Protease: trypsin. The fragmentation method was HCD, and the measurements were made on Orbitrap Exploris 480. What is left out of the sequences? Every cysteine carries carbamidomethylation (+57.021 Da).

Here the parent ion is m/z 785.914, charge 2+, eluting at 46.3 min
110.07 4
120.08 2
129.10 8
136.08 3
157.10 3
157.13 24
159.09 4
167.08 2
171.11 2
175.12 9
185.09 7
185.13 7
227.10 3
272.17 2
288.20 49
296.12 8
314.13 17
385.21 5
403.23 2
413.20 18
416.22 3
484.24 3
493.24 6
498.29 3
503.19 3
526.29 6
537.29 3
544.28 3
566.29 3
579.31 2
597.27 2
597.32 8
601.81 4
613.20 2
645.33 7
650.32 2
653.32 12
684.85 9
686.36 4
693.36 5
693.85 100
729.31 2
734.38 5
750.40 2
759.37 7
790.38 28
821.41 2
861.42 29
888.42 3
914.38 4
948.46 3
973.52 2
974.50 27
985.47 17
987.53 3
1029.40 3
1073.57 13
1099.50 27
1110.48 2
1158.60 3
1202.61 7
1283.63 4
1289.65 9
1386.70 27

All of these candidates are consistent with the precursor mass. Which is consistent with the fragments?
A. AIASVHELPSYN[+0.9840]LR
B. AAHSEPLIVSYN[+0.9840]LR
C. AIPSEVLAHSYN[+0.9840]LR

The peptide is AIPSEVLAHSYN[+0.9840]LR (C). Matches among the b and y ions: 10 for A, 7 for B and 20 for C.

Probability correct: 99%
Interpreted peaks: 110.07 is immonium H, 136.08 is immonium Y, 157.10 is int PS-CO, 157.13 is a2, 167.08 is int PS-H2O, 175.12 is y1, 185.09 is int PS, 185.13 is b2, 288.20 is y2, 296.12 is int PSE-H2O, 314.13 is int PSE, 403.23 is y3, 413.20 is int PSEV, 503.19 is int HSYN[+0.9840], 526.29 is int PSEVL, 537.29 is y9(2+), 566.29 is y4, 579.31 is b6-H2O, 597.32 is b6, 601.81 is y10(2+), 645.33 is y11(2+), 653.32 is y5, 684.85 is y12-H2O(2+), 693.85 is y12(2+), 750.40 is y13(2+), 790.38 is y6, 861.42 is y7, 974.50 is y8, 987.53 is b10-H2O, 1073.57 is y9, 1202.61 is y10, 1283.63 is b12, 1289.65 is y11, 1386.70 is y12